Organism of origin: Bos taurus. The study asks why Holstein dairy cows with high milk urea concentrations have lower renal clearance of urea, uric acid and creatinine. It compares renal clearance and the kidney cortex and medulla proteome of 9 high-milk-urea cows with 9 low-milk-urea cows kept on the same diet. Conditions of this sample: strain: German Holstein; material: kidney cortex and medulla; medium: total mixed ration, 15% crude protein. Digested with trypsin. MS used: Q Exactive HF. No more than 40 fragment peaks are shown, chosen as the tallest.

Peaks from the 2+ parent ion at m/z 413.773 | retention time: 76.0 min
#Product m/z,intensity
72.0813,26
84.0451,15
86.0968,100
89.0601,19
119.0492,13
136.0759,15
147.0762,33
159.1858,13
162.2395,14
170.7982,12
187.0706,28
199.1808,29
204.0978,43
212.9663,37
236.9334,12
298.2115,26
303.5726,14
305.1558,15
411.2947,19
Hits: {"LLLAIVGQ": "90%"}
Elemental formula: C39H71N9O10 | Bonds covered: 3 of 7 | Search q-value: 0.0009 | Protein: Annexin A7 (ANXA7, P20072) | Organism: Bos taurus | Observed mass: 825.531 Da
Ion assignments:
72.0813: V immonium
84.0451: Q-NH3 immonium
86.0968: L/I immonium
147.0762: y1
187.0706: y2-NH3
199.1808: a2
204.0978: y2
298.2115: int LLA
411.2947: b4